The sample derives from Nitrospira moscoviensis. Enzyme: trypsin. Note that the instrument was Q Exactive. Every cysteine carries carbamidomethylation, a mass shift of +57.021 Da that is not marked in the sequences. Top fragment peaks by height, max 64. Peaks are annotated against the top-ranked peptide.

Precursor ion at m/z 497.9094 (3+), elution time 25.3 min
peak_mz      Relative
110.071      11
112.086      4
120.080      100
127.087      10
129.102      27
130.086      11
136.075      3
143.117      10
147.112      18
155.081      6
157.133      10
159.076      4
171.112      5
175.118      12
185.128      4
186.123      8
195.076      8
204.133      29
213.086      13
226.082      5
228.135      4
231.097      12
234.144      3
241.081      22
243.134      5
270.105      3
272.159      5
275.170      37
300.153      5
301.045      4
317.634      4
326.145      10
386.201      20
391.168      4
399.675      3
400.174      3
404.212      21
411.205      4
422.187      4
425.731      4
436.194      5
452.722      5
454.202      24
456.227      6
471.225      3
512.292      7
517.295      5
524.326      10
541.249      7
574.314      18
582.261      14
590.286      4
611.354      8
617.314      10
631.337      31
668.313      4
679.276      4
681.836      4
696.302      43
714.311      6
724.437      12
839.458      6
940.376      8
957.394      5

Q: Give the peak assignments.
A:
y1 +K 147.112
y2 +G 204.133
y3 +A 275.170
y4 +E 404.212
y5 +I 517.295
y6 +G 574.314
y7 +G 631.337
y12++ 617.314
y13++ +E 681.836
b6 714.311
y1-H2O 129.102
y1-NH3 130.086
y2-H2O 186.123
y4-H2O 386.201
b2-H2O 241.081
b4-H2O 454.202
b5-H2O 582.261
b6-H2O 696.302
b7-H2O++ 422.187
a2 231.097
internal GI-CO 143.117
internal GI 171.112
internal GGI 228.135
internal IE 243.134
internal GIE 300.153
internal GRQN 456.227
internal EGRQ 471.225
imm R-NH3 112.086
imm F 120.080

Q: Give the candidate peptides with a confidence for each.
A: EEGRQNFGGIEAGK [0.99]